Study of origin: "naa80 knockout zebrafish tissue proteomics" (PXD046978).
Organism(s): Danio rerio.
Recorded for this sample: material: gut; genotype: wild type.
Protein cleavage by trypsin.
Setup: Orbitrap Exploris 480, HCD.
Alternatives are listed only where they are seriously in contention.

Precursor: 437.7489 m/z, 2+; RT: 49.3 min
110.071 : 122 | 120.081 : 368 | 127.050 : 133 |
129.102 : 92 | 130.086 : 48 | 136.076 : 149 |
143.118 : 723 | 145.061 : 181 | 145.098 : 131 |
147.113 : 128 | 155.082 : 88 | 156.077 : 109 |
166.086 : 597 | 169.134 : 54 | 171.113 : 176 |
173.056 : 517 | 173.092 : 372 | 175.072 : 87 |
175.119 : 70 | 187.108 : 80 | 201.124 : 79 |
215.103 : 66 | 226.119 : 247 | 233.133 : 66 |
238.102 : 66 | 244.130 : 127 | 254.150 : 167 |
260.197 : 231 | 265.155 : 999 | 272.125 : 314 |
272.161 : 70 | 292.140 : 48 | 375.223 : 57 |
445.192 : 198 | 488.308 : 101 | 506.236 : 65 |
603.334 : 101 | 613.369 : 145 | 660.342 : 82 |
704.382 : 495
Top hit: AVTDLDLK
Est. probability: 99%
Lower-ranked matches: nothing close
Chemical formula: C38H67N9O14; Monoisotopic mass: 873.4807 Da; Share of listed intensity explained: 33%; Bonds covered: 6 of 7; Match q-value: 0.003; Protein match: Succinate--CoA ligase [ADP-forming] subunit beta, mitochondrial (sucla2, Q6PBI0); Termini: one end was not made by the enzyme; Residues the ladder does not order: A1-V2
Fragment ions: 147.113 is y1; 260.197 is y2; 375.223 is y3; 488.308 is y4; 603.334 is y5; 704.382 is y6; 171.113 is b2; 272.161 is b3; 129.102 is y1-H2O; 130.086 is y1-NH3; 254.150 is b3-H2O; 143.118 is a2; 445.192 is TDLD internal